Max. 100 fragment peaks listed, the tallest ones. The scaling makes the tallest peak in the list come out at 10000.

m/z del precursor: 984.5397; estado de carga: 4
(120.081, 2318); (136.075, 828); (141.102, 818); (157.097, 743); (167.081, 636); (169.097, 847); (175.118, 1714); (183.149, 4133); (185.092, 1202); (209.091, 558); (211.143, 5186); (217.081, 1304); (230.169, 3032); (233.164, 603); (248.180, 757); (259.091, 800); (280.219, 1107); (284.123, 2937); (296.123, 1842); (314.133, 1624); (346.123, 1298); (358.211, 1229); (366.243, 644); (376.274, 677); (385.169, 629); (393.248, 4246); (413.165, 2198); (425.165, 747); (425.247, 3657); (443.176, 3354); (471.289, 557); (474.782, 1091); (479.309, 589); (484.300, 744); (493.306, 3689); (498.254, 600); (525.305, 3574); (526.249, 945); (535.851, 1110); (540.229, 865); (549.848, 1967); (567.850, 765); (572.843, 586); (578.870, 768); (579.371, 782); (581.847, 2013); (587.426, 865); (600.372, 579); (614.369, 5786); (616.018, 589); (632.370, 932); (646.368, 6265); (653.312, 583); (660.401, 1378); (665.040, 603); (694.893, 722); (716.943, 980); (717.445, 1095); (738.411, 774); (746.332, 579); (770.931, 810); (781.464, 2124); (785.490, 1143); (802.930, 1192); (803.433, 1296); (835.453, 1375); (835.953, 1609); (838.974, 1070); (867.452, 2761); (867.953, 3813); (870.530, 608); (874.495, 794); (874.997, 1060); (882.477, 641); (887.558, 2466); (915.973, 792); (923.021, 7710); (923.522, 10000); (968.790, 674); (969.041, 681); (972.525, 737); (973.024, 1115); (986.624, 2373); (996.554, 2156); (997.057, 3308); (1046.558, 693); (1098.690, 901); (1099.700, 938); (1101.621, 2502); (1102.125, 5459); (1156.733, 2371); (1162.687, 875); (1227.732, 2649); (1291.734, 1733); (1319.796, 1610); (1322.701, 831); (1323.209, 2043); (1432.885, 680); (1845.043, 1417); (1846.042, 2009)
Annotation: F immonium 120.081; Y immonium 136.075; y1 175.118; intact tag 230.169; int. PAD 284.123; int. EPS-H2O 296.123; int. EPS 314.133; int. SEE 346.123; int. PLF 358.211; int. PADE 413.165; b3^2 425.247; int. EPSE 443.176; b4^2 474.782; b5^2 525.305; int. PADEL 526.249; int. PSEEP 540.229; b6-H2O^2 572.843; y9^2 578.870; y9^2+i 579.371; b6^2 581.847; b1 587.426; b7^2 646.368; int. PSEEPL 653.312; y10^2 660.401; b8^2 694.893; y11^2 716.943; y11^2+i 717.445; b9^2 738.411; y12^2 781.464; b3-CH4SO 785.490; b10^2 802.930; b10^2+i 803.433; y13^2 838.974; b11^2 867.452; b11^2+i 867.953; y6-NH3 870.530; y14^2 874.495; y14^2+i 874.997; y6 887.558; b12^2 915.973; y15^2 923.021; y15^2+i 923.522; b13^2 972.525; b13^2+i 973.024; y7 986.624; y16^2 996.554; y16^2+i 997.057; b6-CH4SO 1098.690; b6-CH4SO+i 1099.700; y18^2 1101.621; y18^2+i 1102.125; y9 1156.733; b6 1162.687; b7-CH4SO 1227.732; b7 1291.734; y10 1319.796; y22^2 1322.701; y22^2+i 1323.209; y11 1432.885; y15 1845.043; y15+i 1846.042
First choice: (tmt)-K(tmt)M(ox)DVTIEPSEEPLFPADELYGIVGANLK(tmt)R (firm, 99%)
Modifications: a TMT 6/10/11-plex tag on the N-terminus, a TMT 6/10/11-plex tag on K1, oxidation on M2 and a TMT 6/10/11-plex tag on K28
Calculated mass: 3934.1370 Da
Backbone bonds with an ion: 22 of 28
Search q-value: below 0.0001
Protein match: Methylcrotonoyl-CoA carboxylase beta chain, mitochondrial (Mccc2, Q3ULD5)
Residues: 299-327
Precursor neutral mass: 3934.130 Da

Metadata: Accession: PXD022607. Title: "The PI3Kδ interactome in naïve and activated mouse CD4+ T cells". Species sampled: Mus musculus. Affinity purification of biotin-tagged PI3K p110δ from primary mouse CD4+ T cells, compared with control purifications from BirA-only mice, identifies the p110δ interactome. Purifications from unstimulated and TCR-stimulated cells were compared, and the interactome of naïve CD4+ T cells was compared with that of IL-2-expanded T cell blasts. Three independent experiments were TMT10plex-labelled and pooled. Recorded for this sample: material: CD4+ T cell blasts; extract: streptavidin affinity purification; mixed: p110δ-AviTag vs control pull-down, unstimulated vs TCR-stimulated. Proteolysis was carried out with trypsin. Spectra from Q Exactive Plus, fragmentation method HCD.